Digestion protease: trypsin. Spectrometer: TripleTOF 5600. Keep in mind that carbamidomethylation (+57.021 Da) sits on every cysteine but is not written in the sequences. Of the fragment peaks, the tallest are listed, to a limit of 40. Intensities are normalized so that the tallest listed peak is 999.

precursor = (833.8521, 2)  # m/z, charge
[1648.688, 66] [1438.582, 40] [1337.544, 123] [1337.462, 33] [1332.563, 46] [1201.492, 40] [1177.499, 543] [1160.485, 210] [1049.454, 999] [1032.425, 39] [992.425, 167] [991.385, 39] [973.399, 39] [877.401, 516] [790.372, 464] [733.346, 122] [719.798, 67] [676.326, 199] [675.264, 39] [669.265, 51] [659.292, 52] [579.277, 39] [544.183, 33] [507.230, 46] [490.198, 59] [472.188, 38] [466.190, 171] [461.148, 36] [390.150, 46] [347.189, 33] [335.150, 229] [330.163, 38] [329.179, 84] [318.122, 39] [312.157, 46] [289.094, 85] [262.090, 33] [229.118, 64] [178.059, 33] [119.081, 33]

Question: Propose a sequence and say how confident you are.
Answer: IDTCQGDSGGPLMCR 99%

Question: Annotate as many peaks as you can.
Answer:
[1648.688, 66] [n/a] [1438.582, 40] [y13] [1337.544, 123] [y12] [1337.462, 33] [n/a] [1332.563, 46] [b13] [1201.492, 40] [b12] [1177.499, 543] [y11] [1160.485, 210] [y11-NH3] [1049.454, 999] [y10] [1032.425, 39] [y10-NH3] [992.425, 167] [y9] [991.385, 39] [b10] [973.399, 39] [n/a] [877.401, 516] [y8] [790.372, 464] [y7] [733.346, 122] [y6] [719.798, 67] [y13^2] [676.326, 199] [y5] [675.264, 39] [b6] [669.265, 51] [y12^2] [659.292, 52] [y5-NH3] [579.277, 39] [y4] [544.183, 33] [n/a] [507.230, 46] [n/a] [490.198, 59] [b4] [472.188, 38] [b4-H2O] [466.190, 171] [y3] [461.148, 36] [int. CQGD] [390.150, 46] [n/a] [347.189, 33] [n/a] [335.150, 229] [y2] [330.163, 38] [b3] [329.179, 84] [n/a] [318.122, 39] [y2-NH3] [312.157, 46] [b3-H2O] [289.094, 85] [int. CQ] [262.090, 33] [n/a] [229.118, 64] [b2] [178.059, 33] [n/a] [119.081, 33] [n/a]